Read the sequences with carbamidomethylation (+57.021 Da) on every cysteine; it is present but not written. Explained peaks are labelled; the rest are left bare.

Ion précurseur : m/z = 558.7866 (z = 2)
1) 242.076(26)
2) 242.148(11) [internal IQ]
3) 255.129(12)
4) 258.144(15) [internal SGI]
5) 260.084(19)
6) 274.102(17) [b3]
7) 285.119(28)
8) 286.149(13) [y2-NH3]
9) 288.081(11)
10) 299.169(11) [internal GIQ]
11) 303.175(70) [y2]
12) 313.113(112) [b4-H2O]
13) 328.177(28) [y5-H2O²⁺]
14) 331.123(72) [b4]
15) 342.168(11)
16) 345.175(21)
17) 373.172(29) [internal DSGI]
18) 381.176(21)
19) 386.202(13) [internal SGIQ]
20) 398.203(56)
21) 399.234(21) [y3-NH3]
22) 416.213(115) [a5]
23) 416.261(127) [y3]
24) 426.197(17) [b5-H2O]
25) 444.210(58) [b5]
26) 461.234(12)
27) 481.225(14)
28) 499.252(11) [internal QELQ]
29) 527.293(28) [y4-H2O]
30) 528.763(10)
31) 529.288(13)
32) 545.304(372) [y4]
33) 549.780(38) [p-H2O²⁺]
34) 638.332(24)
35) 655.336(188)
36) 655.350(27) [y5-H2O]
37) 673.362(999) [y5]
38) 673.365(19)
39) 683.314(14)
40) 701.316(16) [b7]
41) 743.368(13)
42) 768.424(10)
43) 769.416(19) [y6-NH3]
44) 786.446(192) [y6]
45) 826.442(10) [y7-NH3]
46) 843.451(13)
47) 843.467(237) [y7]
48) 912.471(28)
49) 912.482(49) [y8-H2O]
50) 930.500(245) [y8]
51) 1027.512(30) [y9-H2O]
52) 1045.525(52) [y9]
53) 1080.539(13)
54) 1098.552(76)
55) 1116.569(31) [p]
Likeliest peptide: ADSGIQELQR [very strong]
Chemical formula: C45H77N15O18
Calculated mass: 1115.5571 Da
Precursor error: +1.4 ppm
Matched intensity: 83%
Backbone bonds with an ion: 8 of 9
Measured neutral mass: 1115.559 Da

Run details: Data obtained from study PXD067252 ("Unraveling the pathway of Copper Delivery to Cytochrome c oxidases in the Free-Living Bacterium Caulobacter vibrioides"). The sample analysed here came from Caulobacter vibrioides NA1000. Conditions of this sample: strain: NA1000; material: whole cells. Protease used: trypsin. The data come from timsTOF Pro.